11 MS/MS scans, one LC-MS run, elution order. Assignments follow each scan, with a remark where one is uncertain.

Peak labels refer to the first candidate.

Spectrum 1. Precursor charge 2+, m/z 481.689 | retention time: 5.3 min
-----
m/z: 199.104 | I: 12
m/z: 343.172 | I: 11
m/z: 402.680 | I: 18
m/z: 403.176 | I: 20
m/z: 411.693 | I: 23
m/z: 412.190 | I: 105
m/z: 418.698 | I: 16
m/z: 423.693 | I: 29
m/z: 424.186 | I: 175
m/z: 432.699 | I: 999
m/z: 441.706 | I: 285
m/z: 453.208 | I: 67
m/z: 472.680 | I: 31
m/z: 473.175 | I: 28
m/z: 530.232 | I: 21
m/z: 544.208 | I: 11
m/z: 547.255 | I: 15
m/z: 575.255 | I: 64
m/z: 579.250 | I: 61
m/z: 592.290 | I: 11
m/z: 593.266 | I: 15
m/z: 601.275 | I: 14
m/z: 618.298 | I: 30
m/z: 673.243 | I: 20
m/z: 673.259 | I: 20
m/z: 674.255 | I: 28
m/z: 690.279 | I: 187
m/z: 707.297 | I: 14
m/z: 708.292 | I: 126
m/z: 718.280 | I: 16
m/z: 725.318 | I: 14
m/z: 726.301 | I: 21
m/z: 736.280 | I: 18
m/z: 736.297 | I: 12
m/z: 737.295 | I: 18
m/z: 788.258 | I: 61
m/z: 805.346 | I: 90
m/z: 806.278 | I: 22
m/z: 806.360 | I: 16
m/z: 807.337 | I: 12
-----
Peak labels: [(453.21, "y3 +YDR"), (806.28, "y6 +EGS[Phospho]"), (343.17, "b3 +REG"), (673.24, "b5 +S[Phospho]Y"), (788.26, "b6 +D"), (579.25, "y5-98"), (708.29, "y6-98"), (412.19, "b4-98"), (575.26, "b5-98"), (690.28, "b6-98"), (432.70, "parent-98^2"), (472.68, "parent-18^2"), (473.18, "parent-17^2")]
Possible sequences:
#1 REGS[Phospho]YDR (prob. 99%)
Monoisotopic mass: 961.3655 Da
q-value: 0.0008
Protein: Nuclear receptor coactivator 5 (NCOA5, Q9HCD5)
Measured neutral mass: 961.363 Da
Order not fixed by the main ion series: E2-G3

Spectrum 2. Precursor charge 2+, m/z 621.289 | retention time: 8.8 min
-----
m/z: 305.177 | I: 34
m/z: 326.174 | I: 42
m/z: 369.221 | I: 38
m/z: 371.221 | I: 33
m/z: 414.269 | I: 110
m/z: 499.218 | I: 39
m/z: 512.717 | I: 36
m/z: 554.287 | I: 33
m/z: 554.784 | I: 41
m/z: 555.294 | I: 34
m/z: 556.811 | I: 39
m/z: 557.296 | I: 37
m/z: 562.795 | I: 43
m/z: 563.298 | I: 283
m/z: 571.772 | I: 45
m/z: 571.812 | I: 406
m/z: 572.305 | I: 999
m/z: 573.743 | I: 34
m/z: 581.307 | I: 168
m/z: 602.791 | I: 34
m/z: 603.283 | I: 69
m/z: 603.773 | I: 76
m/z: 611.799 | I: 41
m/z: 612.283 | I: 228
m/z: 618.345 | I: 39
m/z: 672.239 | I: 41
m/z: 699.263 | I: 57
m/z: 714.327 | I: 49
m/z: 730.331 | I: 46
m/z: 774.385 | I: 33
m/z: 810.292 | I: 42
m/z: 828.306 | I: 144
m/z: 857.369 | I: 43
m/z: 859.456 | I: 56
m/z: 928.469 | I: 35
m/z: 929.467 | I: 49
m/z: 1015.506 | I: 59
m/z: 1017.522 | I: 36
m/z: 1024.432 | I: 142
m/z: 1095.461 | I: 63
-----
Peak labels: [(414.27, "y4"), (859.46, "y9"), (699.26, "b7"), (828.31, "b8 +E"), (1024.43, "b10 +PV"), (512.72, "b10^2"), (1095.46, "b11 +A"), (928.47, "y10-98"), (1015.51, "y11-98"), (730.33, "b8-98"), (810.29, "b8-18"), (572.31, "parent-98^2"), (612.28, "parent-18^2")]
Possible sequences:
#1 KSS[Phospho]GTGTEPVAK (prob. 50%)
#2 KS[Phospho]SGTGTEPVAK (prob. 40%)
#3 KSSGT[Phospho]GTEPVAK (prob. 5%)
Protein: Aftiphilin (AFTPH, Q6ULP2)
Measured neutral mass: 1240.563 Da

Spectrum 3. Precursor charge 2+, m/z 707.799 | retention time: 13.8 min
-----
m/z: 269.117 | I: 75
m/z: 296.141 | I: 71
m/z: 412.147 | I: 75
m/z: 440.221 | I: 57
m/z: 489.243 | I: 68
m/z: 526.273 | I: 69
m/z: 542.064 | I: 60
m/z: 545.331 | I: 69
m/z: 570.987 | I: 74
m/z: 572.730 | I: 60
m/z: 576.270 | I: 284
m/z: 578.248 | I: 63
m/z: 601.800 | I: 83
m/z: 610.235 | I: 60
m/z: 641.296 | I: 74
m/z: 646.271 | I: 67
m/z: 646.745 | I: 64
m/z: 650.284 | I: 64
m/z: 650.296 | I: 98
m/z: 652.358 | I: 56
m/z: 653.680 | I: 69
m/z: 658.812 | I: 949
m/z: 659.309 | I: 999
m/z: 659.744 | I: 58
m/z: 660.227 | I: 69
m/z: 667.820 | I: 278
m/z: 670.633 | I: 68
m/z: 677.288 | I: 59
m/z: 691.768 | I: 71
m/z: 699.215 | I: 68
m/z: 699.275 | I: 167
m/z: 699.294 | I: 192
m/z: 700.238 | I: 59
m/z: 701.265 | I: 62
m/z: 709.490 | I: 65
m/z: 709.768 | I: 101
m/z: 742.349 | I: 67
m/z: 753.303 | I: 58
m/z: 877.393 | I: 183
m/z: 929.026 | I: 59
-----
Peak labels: [(489.24, "y4"), (576.27, "y5 +S"), (877.39, "y8 +SVD"), (650.28, "y11^2 +RS[Phospho]V"), (440.22, "b4-98"), (658.81, "parent-98^2"), (699.29, "parent-17^2"), (659.31, "parent-98^2 13C")]
Possible sequences:
#1 DRS[Phospho]VSVDSGEQR (prob. 85%)
Monoisotopic mass: 1413.5886 Da
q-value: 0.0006
Protein: B-cell CLL/lymphoma 9-like protein (BCL9L, Q86UU0)
Measured neutral mass: 1413.583 Da
Order not fixed by the main ion series: R2-V4, S5-D7, G9-R12

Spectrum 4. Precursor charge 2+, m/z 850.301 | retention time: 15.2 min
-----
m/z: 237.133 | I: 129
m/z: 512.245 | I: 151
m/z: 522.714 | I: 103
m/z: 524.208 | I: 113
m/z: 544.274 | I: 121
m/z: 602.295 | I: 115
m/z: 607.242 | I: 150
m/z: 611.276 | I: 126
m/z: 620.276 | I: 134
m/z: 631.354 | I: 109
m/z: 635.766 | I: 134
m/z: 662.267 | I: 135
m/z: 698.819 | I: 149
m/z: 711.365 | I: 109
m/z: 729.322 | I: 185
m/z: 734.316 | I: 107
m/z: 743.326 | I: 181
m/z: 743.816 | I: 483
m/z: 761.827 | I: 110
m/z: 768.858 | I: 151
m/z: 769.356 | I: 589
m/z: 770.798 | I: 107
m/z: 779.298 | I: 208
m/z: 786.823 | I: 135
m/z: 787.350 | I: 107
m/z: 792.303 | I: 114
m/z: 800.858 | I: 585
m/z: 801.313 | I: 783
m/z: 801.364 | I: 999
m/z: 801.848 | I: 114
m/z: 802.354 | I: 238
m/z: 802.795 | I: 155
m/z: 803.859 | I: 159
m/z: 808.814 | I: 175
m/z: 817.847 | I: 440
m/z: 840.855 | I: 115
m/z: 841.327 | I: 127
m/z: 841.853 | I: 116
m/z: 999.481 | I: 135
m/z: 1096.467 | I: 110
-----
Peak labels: [(512.25, "y4"), (237.13, "b2 +HV"), (801.31, "parent-98^2")]
Possible sequences:
#1 HVTS[Phospho]NAS[Phospho]DSESSYR (prob. 15%)
#2 HVTS[Phospho]NASDS[Phospho]ESSYR (prob. 10%)
#3 HVTSNAS[Phospho]DS[Phospho]ESSYR (prob. 10%)
#4 HVT[Phospho]SNAS[Phospho]DSESSYR (prob. 10%)
Measured neutral mass: 1698.587 Da

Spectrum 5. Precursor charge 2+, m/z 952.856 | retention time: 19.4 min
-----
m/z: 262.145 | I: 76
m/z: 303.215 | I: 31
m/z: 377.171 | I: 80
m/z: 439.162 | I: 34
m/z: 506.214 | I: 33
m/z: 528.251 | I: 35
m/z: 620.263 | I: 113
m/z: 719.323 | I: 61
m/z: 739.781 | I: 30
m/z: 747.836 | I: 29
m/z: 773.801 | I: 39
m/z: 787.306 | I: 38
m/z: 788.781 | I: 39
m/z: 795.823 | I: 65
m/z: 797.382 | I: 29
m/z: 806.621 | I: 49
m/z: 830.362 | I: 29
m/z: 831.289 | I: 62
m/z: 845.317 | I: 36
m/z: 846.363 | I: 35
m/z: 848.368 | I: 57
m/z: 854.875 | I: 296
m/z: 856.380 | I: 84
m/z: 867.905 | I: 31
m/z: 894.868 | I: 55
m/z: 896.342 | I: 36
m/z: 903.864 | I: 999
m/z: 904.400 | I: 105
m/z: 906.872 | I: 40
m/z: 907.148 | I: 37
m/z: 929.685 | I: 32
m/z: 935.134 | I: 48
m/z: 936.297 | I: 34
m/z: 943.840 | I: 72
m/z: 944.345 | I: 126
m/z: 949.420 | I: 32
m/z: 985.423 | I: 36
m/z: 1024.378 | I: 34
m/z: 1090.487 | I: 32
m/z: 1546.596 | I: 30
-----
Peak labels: [(262.15, "y2 +SR"), (377.17, "y3 +D"), (506.21, "y4 +E"), (620.26, "y5 +N"), (719.32, "y6 +V"), (848.37, "y7 +E"), (985.42, "y8 +H"), (830.36, "y7-18"), (795.82, "y13-98^2"), (903.86, "parent-98^2"), (943.84, "parent-18^2"), (944.35, "parent-17^2")]
Possible sequences:
#1 SELS[Phospho]QS[Phospho]QHEVNEDSR (prob. 80%)
#2 S[Phospho]ELSQS[Phospho]QHEVNEDSR (prob. 10%)
#3 S[Phospho]ELS[Phospho]QSQHEVNEDSR (prob. 5%)
Protein: Colorectal mutant cancer protein (MCC, P23508)
Measured neutral mass: 1903.697 Da

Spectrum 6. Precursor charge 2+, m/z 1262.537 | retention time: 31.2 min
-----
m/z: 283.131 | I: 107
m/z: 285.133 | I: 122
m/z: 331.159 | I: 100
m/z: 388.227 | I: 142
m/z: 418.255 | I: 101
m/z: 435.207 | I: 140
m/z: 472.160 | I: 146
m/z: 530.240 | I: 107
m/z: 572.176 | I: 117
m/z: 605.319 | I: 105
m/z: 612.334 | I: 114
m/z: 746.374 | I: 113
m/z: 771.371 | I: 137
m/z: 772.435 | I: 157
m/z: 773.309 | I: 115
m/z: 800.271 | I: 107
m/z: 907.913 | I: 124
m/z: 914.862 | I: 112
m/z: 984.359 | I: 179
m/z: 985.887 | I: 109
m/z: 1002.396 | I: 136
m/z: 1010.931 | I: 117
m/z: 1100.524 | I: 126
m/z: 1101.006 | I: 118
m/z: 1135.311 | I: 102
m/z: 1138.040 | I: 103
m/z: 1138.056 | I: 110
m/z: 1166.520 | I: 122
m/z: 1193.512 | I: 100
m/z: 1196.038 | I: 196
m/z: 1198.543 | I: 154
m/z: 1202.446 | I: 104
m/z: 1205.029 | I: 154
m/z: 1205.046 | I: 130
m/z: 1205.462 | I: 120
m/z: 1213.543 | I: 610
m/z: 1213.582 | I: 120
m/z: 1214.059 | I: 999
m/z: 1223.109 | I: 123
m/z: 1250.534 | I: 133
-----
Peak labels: [(388.23, "y4"), (772.44, "y8"), (984.36, "b9"), (1213.54, "parent-98^2")]
Possible sequences:
#1 S[Phospho]ASTESGFHNHTDTAEGDVIAAAR (prob. 35%)
#2 SASTESGFHNHT[Phospho]DTAEGDVIAAAR (prob. 10%)
#3 SASTESGFHNHTDT[Phospho]AEGDVIAAAR (prob. 5%)
Measured neutral mass: 2523.059 Da

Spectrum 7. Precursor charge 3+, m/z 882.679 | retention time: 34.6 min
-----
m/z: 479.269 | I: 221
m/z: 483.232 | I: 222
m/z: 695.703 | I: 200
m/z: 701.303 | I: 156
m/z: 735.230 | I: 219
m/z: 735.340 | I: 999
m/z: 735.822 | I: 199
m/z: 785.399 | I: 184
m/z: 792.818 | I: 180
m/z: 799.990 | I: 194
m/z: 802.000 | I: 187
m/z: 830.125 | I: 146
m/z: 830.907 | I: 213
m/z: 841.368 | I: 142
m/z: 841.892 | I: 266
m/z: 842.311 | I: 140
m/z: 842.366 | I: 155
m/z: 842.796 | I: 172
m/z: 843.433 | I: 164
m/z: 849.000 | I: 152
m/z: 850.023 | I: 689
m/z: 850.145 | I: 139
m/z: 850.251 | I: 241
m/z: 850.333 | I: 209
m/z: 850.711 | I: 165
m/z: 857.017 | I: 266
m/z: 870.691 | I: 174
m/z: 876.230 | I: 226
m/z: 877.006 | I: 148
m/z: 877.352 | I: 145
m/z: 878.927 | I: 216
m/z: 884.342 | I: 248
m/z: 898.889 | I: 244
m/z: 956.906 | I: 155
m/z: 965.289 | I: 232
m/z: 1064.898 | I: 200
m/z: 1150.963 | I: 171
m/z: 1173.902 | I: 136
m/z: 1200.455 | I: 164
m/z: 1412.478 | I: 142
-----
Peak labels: [(735.34, "y12^2"), (841.37, "y14^2 +PD"), (898.89, "y15^2 +D"), (735.23, "b6"), (850.25, "b7 +D"), (965.29, "b8 +D"), (1064.90, "b18^2"), (792.82, "b14-98^2"), (850.02, "parent-98^3"), (877.01, "parent-17^3")]
Possible sequences:
#1 FTGS[Phospho]FDDDPDPHRDPYGEEVDR (prob. 60%)
#2 FT[Phospho]GSFDDDPDPHRDPYGEEVDR (prob. 30%)
Protein: Protein transport protein Sec16A (SEC16A, O15027)
Measured neutral mass: 2645.015 Da

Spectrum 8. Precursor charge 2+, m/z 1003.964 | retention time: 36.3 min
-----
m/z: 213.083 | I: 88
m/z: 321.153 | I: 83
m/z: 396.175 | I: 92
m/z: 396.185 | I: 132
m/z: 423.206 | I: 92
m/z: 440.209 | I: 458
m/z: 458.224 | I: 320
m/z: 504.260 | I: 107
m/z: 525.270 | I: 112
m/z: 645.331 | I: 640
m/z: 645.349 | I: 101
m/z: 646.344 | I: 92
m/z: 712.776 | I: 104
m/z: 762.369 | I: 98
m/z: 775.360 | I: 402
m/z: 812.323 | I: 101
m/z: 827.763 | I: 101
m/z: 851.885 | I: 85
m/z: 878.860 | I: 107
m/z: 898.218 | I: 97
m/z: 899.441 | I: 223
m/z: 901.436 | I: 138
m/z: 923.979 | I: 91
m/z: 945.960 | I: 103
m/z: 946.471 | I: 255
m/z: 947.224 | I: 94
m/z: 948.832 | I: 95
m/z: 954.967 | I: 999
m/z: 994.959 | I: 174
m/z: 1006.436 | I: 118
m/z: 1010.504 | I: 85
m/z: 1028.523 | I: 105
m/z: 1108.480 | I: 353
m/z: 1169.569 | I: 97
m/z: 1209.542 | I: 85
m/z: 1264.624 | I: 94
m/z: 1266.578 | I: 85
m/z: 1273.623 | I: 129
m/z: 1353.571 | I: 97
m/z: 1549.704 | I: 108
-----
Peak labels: [(645.33, "y5"), (812.32, "y6 +S[Phospho]"), (1108.48, "y9 +PQA"), (1209.54, "y10 +T"), (1266.58, "y11 +G"), (1353.57, "y12 +S"), (1549.70, "y14 +PV"), (775.36, "y14^2"), (458.22, "b5"), (899.44, "b10"), (1010.50, "y9-98"), (440.21, "b5-18"), (1264.62, "b14-98"), (954.97, "parent-98^2"), (994.96, "parent-18^2")]
Possible sequences:
#1 TPASTPVSGTPQAS[Phospho]PMIER (prob. 90%)
Monoisotopic mass: 2005.9180 Da
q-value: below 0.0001
Protein: BAR/IMD domain-containing adapter protein 2-like 1 (BAIAP2L1, Q9UHR4)
Measured neutral mass: 2005.913 Da
Order not fixed by the main ion series: T1-T5, P6-V7, P11-A13, P15-R19

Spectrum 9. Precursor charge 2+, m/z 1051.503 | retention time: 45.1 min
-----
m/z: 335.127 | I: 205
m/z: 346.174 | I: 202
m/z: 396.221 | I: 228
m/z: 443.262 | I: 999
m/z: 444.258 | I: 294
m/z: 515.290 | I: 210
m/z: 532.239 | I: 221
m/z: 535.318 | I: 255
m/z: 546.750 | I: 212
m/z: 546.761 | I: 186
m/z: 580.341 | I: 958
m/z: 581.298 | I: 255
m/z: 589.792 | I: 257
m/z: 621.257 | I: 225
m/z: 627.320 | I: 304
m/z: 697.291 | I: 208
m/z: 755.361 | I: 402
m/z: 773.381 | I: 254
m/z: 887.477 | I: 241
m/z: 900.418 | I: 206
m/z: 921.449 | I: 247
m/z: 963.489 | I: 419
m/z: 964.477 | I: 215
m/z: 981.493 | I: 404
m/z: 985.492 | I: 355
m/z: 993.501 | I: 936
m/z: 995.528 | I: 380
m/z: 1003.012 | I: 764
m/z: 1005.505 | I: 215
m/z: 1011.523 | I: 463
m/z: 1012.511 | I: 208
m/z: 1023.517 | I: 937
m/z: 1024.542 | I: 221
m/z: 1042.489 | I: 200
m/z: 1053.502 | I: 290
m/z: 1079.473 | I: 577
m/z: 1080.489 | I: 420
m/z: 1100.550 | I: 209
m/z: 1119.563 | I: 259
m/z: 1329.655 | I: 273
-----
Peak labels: [(443.26, "y5"), (697.29, "y7 +SS[Phospho]"), (1079.47, "y11"), (773.38, "b7"), (1023.52, "b9 +LH"), (981.49, "y11-98"), (627.32, "b6-18"), (755.36, "b7-18"), (1005.51, "b9-18"), (995.53, "a9"), (1042.49, "parent-18^2")]
Possible sequences:
#1 LGELTMQLHPVADSS[Phospho]PAGAK (prob. 45%)
#2 LGELTMQLHPVADS[Phospho]SPAGAK (prob. 15%)
Measured neutral mass: 2100.991 Da

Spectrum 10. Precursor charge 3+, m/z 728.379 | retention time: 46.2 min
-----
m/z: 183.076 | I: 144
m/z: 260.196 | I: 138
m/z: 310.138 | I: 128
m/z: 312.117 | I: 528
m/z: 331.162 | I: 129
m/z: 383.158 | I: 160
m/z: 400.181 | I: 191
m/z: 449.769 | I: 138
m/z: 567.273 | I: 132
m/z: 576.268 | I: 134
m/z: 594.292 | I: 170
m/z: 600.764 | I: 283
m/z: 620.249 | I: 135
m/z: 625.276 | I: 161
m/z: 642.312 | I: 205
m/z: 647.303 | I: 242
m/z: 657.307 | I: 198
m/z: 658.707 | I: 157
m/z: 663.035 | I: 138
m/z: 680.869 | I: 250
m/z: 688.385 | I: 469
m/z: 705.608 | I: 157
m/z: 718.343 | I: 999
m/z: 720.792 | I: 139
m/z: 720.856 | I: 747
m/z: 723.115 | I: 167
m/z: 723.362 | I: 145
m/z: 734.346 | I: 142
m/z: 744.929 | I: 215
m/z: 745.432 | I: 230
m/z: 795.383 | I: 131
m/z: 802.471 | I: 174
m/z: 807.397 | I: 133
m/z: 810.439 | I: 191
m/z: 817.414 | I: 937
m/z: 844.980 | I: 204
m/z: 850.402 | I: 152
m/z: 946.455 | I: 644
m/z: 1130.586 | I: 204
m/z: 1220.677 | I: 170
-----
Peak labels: [(449.77, "y8^2"), (688.39, "y13^2"), (744.93, "y14^2 +I"), (844.98, "y16^2 +SL"), (946.46, "b9-18"), (745.43, "y14^2 13C")]
Possible sequences:
#1 VNNS[Phospho]SLIGVGYTQTLRPGVK (prob. 50%)
#2 VNNSS[Phospho]LIGVGYTQTLRPGVK (prob. 10%)
Measured neutral mass: 2182.115 Da

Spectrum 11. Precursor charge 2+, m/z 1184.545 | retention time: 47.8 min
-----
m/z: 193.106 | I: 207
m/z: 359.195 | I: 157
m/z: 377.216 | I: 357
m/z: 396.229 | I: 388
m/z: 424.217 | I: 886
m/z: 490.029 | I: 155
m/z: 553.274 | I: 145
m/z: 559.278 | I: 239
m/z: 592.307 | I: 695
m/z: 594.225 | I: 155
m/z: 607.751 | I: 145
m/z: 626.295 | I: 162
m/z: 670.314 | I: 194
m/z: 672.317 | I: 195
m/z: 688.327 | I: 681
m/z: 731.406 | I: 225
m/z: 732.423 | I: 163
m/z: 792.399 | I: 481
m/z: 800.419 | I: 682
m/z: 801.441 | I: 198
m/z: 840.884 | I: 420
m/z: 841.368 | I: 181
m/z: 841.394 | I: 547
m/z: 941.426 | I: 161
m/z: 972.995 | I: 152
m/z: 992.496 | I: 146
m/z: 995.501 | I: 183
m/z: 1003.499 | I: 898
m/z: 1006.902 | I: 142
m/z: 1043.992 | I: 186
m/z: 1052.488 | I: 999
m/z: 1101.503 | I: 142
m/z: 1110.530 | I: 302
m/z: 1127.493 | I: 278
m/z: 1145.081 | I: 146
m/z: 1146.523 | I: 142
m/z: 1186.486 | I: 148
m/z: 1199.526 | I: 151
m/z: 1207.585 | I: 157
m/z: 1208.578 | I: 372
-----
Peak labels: [(592.31, "y5"), (840.88, "y14^2"), (1052.49, "y18^2"), (688.33, "b6"), (1003.50, "y18-98^2"), (670.31, "b6-18"), (424.22, "PPTQ internal")]
Possible sequences:
#1 YTPPTQPPIS[Phospho]PPYQEAC[Carbamidomethyl]TLK (prob. 55%)
#2 YTPPTQPPISPPY[Phospho]QEAC[Carbamidomethyl]TLK (prob. 5%)
Measured neutral mass: 2367.075 Da

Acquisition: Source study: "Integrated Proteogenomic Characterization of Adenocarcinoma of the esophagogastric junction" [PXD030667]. The specimen is from Homo sapiens. Proteogenomic study of adenocarcinoma of the esophagogastric junction (AEG), profiling the proteome and phosphoproteome of tumor tissues and paired normal adjacent tissues from 103 untreated patients. Tumor versus normal differences and proteomic subtypes of tumors were examined. Tissue ground in liquid nitrogen, Triton X-100 lysis, TCA precipitation, trypsin digestion; IMAC phosphopeptide enrichment for phosphoproteome; nanoElute nanoLC on 25 cm C18 column, timsTOF Pro in PASEF mode. Proteins were cut into peptides with trypsin.